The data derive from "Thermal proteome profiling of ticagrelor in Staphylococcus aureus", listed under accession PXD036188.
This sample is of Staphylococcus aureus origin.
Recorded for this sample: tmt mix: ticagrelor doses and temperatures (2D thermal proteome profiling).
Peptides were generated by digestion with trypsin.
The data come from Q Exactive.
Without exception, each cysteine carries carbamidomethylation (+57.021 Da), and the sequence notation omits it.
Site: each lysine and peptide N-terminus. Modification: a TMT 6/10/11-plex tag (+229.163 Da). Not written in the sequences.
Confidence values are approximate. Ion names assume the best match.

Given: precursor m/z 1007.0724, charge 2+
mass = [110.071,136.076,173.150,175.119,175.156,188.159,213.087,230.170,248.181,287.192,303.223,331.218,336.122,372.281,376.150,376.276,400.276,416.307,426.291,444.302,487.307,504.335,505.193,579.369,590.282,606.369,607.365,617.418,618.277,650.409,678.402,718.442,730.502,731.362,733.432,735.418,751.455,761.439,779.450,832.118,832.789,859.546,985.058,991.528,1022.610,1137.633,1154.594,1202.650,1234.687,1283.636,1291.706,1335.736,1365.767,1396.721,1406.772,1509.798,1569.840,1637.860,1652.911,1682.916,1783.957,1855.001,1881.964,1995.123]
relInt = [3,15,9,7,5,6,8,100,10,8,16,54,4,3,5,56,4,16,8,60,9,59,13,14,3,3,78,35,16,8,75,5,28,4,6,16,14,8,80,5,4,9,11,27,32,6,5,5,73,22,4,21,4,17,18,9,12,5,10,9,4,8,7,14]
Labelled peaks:
- 376.276: y1 +K
- 504.335: y2 +Q
- 617.418: y3 +I
- 730.502: y4 +L
- 859.546: y5 +E
- 1022.610: y6 +Y
- 1137.633: y7 +D
- 1234.687: y8 +P
- 1335.736: y9 +T
- 1406.772: y10 +A
- 1569.840: y11 +Y
- 1682.916: y12 +L
- 331.218: b1 +T
- 444.302: b2 +L
- 607.365: b3 +Y
- 678.402: b4 +A
- 779.450: b5 +T
- 991.528: b7 +PD
- 1154.594: b8 +Y
- 1283.636: b9 +E
- 1396.721: b10 +L
- 1509.798: b11 +I
- 1637.860: b12 +Q
- 487.307: y2-NH3
- 426.291: b2-H2O
- 761.439: b5-H2O
- 303.223: a1
- 416.307: a2
- 579.369: a3
- 650.409: a4
- 751.455: a5
- 213.087: int PD
- 376.150: int PDY
- 505.193: int PDYE
- 618.277: int PDYEL
- 731.362: int PDYELI
- 136.076: Imm-Y
- 230.170: cleaved tag
Leading candidate: TLYATPDYELIQK, 99%
Mods: only the fixed ones | Molecular formula: C88[13C]8H151N17[15N]2O27 | Error: +3.3 ppm | Matched intensity: 86% | Cleavages seen: 12 of 12 | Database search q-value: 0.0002 | Residues whose order the peaks leave open: none